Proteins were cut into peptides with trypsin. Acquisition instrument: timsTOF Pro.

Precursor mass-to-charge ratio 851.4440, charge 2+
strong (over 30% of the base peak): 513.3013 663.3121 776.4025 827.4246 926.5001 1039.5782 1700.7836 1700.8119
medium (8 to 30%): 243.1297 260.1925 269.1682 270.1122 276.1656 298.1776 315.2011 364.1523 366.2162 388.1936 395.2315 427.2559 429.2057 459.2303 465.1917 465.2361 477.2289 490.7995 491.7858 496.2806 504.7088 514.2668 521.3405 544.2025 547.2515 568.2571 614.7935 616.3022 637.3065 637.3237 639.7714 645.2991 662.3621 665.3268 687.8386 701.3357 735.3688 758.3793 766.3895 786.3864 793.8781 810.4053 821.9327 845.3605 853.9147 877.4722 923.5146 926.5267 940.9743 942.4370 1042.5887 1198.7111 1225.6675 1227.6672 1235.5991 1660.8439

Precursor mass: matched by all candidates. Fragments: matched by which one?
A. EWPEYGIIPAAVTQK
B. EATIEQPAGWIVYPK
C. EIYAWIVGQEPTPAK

C. Matches (b and y ions) = 0 for A, 0 for B and 10 for C.

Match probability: 99%
Interpreted peaks: 243.13 = b2 | 298.18 = y3-NH3 | 315.20 = y3 | 388.19 = b3-H2O | 459.23 = b4-H2O | 477.23 = b4 | 496.28 = y5-NH3 | 513.30 = y5 | 645.30 = b5-H2O | 663.31 = b5 | 758.38 = b6-H2O | 776.40 = b6 | 810.41 = y8-NH3 | 827.42 = y8 | 926.50 = y9 | 1039.58 = y10 | 1225.67 = y11